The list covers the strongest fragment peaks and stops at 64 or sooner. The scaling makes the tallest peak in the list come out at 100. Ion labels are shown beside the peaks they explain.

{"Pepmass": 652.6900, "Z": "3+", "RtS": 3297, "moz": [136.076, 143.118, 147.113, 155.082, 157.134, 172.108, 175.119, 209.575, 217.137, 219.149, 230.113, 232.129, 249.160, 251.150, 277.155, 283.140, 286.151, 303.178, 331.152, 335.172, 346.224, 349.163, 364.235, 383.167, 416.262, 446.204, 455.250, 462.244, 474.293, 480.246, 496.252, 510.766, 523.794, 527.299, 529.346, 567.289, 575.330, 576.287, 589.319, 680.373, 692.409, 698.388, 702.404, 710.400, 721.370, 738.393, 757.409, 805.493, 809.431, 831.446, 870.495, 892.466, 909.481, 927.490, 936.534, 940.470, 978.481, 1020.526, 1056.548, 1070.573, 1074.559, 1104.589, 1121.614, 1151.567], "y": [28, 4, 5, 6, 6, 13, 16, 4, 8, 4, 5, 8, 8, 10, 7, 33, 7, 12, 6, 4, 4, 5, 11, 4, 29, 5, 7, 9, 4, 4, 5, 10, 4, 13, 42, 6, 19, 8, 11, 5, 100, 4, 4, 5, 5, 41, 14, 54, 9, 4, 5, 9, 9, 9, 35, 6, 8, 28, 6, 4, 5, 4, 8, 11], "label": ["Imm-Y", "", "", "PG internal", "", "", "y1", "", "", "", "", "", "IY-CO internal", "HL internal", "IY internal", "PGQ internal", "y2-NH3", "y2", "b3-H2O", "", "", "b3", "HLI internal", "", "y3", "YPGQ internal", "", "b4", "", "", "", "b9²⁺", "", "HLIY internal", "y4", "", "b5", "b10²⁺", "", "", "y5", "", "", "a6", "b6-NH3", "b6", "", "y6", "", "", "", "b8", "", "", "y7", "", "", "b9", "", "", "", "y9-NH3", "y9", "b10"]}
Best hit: NPHLIYPGQMLYLIQR
Confidence: near certain, 99%
Other contenders: nothing close
PTMs: none; Molecular formula: C91H142N24O22S; Calculated mass: 1955.0451 Da; Error: +1.6 ppm; Cleavages seen: 13 of 15; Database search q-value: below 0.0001; Observed mass: 1955.048 Da; Order not shown by the fragments: N1-H3

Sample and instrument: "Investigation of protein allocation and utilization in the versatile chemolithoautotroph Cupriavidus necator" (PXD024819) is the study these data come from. The sample originates from Cupriavidus necator H16. Sample conditions: strain: H16 (DSM 428); genome: GCA_000009285.2; material: whole cells; setting: chemostat steady state; medium: minimal medium, ammonium limitation (fructose carbon source); dilution rate: 0.25 per hour. Proteolysis was carried out with trypsin. Acquisition: HCD on Q Exactive HF.